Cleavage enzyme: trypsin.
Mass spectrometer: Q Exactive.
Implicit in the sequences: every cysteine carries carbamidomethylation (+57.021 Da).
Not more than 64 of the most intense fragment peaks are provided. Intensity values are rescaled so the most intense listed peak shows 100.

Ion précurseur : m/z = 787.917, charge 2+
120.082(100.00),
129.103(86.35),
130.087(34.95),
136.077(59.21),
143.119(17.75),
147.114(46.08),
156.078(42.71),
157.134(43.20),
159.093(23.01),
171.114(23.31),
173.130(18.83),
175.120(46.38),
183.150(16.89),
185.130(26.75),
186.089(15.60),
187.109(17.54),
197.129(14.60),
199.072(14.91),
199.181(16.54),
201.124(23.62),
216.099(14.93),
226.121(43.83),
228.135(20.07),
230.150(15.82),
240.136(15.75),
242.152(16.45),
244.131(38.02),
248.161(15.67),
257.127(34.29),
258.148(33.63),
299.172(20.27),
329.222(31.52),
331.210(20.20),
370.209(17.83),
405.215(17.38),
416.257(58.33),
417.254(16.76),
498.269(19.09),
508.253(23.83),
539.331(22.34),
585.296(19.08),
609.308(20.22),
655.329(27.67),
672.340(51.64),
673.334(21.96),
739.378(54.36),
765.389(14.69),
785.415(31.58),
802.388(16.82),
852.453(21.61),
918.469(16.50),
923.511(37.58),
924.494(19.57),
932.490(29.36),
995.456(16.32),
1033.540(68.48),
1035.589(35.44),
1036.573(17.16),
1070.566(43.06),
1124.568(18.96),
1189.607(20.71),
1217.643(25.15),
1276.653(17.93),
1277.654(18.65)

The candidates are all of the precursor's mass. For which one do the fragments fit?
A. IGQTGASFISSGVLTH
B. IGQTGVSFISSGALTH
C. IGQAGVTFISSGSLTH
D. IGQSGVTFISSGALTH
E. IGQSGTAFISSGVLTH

Answer: D
The number of matched b and y ions is 6 for A, 11 for B, 6 for C, 13 for D and 7 for E.

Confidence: firm, 99%
Peaks accounted for: {"imm F": 120.082, "y10+": 1033.540, "y7+": 672.340, "internal SGV-H2O": 226.121, "y1+": 156.078, "internal SGV": 244.131, "y2+": 257.127, "internal GVT": 258.148, "y8+": 785.415, "y9+": 932.490, "b2+": 171.114, "y12+": 1189.607, "b3+": 299.172, "y5+": 498.269, "y6+": 585.296, "y13+ isotope": 1277.654, "y13+": 1276.653, "y3+": 370.209, "a2+": 143.119, "internal GVTF": 405.215, "internal GAL": 242.152, "internal GVT-H2O": 240.136, "internal SGA": 216.099}